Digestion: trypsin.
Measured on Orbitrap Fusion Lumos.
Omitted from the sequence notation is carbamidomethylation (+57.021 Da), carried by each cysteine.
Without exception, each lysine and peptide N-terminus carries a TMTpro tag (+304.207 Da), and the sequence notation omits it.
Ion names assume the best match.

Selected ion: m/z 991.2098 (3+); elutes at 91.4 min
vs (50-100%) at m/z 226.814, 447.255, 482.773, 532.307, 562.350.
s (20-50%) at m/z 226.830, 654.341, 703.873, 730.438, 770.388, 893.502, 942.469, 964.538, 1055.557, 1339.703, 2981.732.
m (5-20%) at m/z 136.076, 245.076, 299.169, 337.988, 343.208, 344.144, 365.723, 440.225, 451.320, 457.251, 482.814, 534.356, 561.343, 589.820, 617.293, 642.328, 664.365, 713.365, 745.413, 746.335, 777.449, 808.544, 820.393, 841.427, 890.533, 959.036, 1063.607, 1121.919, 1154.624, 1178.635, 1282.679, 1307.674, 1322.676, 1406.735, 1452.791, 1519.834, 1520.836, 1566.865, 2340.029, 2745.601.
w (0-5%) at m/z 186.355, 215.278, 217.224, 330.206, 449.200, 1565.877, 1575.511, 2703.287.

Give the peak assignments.
y3 at 343.208, y4 at 457.251, y6 at 642.328, y7 at 713.365, y8 at 770.388, y9 at 841.427, y10 at 942.469, y11 at 1055.557, y12 at 1154.624, y13 at 1282.679, y14 at 1339.703, y15 at 1452.791, y16 at 1565.877, b3 at 562.350, b5 at 730.438, b6 at 893.502, b7 at 964.538, b8 at 1063.607, b9 at 1178.635, b10 at 1307.674, b11 at 1406.735, b12 at 1519.834, y4-NH3 at 440.225, y14-NH3 at 1322.676, a3 at 534.356, internal DE at 245.076, internal LGQ at 299.169, internal VDE at 344.144, internal YAVD at 449.200, internal PAYAVD at 617.293, imm. Y at 136.076, b12 isotope at 1520.836

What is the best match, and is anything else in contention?
TGVPAYAVDEVILGQVLTAGAGQNPAR (confident)